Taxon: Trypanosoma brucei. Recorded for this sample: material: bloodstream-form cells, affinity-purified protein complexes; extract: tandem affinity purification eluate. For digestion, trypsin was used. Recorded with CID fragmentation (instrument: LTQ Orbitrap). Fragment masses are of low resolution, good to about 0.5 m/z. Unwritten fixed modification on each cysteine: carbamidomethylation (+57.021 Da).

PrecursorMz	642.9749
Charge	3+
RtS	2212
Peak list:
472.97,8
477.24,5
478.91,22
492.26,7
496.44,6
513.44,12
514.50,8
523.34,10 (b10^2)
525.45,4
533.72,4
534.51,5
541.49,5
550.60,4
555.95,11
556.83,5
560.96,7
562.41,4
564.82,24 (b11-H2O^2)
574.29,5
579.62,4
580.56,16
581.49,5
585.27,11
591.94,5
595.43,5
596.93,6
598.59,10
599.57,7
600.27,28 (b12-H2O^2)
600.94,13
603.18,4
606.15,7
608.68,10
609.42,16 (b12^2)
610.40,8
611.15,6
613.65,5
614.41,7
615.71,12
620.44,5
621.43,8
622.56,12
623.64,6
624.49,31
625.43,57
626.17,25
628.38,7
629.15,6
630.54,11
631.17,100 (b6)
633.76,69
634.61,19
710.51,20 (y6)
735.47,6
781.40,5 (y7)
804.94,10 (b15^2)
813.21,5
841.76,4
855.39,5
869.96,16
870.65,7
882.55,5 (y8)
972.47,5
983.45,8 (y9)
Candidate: AVSM[Oxidation]EPNQATTAYDLTAK [90%]
Mods: oxidation on M4 | Calculated mass: 1925.9041 Da | Explained intensity: 29% | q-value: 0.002 | Observed mass: 1925.903 Da